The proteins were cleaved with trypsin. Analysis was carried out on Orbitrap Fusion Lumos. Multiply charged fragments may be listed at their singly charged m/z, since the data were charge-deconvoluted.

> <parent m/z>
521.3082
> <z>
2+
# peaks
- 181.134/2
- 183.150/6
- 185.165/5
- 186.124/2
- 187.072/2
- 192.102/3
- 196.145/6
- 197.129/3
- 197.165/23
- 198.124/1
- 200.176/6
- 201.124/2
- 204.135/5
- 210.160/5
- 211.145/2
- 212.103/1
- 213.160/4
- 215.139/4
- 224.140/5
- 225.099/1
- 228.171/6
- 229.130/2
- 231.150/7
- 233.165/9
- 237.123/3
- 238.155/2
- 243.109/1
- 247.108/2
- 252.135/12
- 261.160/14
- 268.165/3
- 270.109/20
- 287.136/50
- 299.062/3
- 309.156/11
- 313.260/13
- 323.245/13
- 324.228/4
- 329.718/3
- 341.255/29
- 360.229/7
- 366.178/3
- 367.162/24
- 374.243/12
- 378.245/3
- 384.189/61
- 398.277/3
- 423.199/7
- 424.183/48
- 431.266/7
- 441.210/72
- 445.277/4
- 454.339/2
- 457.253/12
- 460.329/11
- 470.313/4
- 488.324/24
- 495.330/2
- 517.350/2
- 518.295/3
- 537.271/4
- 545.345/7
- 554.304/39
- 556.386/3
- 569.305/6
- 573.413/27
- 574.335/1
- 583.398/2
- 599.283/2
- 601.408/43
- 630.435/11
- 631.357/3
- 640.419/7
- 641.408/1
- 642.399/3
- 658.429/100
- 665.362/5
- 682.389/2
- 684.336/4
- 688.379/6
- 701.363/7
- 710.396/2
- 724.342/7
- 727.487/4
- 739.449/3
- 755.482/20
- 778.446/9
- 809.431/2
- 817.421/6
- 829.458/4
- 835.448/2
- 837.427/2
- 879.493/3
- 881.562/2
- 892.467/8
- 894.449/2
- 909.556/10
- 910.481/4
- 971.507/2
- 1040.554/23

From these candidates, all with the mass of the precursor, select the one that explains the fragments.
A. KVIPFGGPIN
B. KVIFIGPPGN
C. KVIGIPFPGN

Option B, KVIFIGPPGN. A count of matched b and y ions gives 5 for A, 13 for B and 8 for C.

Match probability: 0.99
Peak identities: 185.17 -> int VI-CO; 200.18 -> a(2); 210.16 -> b(2)-H2O; 211.15 -> b(2)-NH3; 213.16 -> int VI; 228.17 -> b(2); 233.17 -> int IF-CO; 252.14 -> int GPP; 261.16 -> int IF; 268.17 -> int IGP; 270.11 -> y(3)-NH3; 287.14 -> y(3); 309.16 -> int GPPG; 313.26 -> a(3); 323.25 -> b(3)-H2O; 324.23 -> b(3)-NH3; 329.72 -> b(6)^2; 341.26 -> b(3); 360.23 -> int VIF; 366.18 -> y(4)-H2O; 367.16 -> y(4)-NH3; 374.24 -> int IFI; 378.25 -> b(7)^2; 384.19 -> y(4); 424.18 -> y(5)-NH3; 431.27 -> int IFIG; 441.21 -> y(5); 460.33 -> a(4); 470.31 -> b(4)-H2O; 488.32 -> b(4); 537.27 -> y(6)-NH3; 573.41 -> a(5); 583.40 -> b(5)-H2O; 601.41 -> b(5); 630.44 -> a(6); 640.42 -> b(6)-H2O; 641.41 -> b(6)-NH3; 658.43 -> b(6); 684.34 -> y(7)-NH3; 701.36 -> y(7); 727.49 -> a(7); 755.48 -> b(7); 881.56 -> a(9); 909.56 -> b(9)